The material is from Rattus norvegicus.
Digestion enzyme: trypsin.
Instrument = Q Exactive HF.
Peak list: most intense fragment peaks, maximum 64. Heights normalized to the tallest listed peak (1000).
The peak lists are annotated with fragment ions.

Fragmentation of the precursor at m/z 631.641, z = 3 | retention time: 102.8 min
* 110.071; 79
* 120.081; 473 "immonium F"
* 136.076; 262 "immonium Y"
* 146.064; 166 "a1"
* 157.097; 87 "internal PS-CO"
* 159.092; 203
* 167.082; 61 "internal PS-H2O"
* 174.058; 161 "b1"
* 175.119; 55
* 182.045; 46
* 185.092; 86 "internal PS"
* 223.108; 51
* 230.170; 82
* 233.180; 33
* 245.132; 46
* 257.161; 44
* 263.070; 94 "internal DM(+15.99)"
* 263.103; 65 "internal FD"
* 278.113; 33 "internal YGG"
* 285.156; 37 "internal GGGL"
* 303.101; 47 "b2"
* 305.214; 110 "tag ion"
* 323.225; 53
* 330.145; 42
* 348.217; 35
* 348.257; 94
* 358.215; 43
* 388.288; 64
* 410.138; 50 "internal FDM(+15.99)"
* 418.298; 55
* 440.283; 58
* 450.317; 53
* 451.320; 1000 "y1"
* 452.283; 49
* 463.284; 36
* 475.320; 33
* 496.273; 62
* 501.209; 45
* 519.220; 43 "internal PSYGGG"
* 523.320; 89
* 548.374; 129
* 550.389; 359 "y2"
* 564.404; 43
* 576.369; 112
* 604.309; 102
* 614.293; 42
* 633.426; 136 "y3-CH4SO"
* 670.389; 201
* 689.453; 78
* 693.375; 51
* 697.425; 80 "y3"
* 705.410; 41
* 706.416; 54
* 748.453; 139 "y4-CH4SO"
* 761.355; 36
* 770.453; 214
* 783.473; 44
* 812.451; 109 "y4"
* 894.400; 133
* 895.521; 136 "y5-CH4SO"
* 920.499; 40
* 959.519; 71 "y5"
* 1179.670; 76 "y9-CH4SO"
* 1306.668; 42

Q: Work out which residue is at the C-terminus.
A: Lysine, i.e. K.

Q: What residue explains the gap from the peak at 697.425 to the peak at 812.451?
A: Spacing 115.026 -> aspartate (D), residue mass 115.027.

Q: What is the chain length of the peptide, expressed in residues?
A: 14 residues.

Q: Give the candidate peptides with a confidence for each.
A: (+42.01)-MEPSYGGGLFDM(+15.99)VK(+304.21) (confidence 99%)